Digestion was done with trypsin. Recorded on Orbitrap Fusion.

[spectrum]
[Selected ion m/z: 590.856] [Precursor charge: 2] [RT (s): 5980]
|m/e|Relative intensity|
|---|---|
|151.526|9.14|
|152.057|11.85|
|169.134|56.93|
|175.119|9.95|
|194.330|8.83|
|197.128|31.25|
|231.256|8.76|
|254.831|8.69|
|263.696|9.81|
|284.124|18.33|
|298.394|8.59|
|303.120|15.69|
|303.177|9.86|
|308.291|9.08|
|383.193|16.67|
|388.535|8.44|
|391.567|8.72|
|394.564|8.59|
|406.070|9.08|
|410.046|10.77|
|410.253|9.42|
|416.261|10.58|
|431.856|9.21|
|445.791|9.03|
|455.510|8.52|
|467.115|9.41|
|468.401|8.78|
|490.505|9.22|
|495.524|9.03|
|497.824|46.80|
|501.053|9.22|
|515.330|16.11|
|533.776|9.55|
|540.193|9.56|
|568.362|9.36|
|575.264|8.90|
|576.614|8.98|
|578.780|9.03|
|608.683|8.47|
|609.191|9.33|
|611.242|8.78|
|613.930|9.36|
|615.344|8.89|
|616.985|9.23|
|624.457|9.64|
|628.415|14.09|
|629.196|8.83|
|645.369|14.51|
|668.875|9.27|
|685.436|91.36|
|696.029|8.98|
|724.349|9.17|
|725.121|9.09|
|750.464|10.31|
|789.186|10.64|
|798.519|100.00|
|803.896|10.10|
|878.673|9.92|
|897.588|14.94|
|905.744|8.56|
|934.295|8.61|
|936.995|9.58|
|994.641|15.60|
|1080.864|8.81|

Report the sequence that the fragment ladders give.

A precursor at m/z 590.856 with charge 2+ means a neutral mass of 1179.697 Da.

Stepping through the y ions from the C-terminus, beginning from water plus a proton (19.018):
y1 175.119: +156.101 = R
y2 303.177: +128.058 = Q
y3 416.261: +113.084 = L/I
y4 515.330: +99.069 = V
y5 628.415: +113.085 = L/I
y6 685.436: +57.021 = G
y7 798.519: +113.083 = L/I
y8 897.588: +99.069 = V
y9 994.641: +97.053 = P
Spacing between the final y ion and MH+: 186.06 = perhaps W, or A + D, or E + G (order unknown)

b-ion series, N-terminus onward, starting at 1.007 (a proton):
b 284.124: +283.117 = perhaps P + W (order unknown)
b 383.193: +99.069 = V

Partial sequence: {186.06}PVLGLVLQR. Each L may be isoleucine.

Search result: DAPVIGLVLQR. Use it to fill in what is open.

- DA: calculated 186.064, observed 186.06
Total: 1179.698 Da calculated, 1179.697 Da from the precursor.

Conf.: almost certain
Assigned peaks: y7 at 798.52, y6 at 685.44, y9++ at 497.82, b3 at 284.12, b4 at 383.19, y4 at 515.33, y9 at 994.64, y8 at 897.59, y5 at 628.42, y3 at 416.26, y1 at 175.12, y2 at 303.18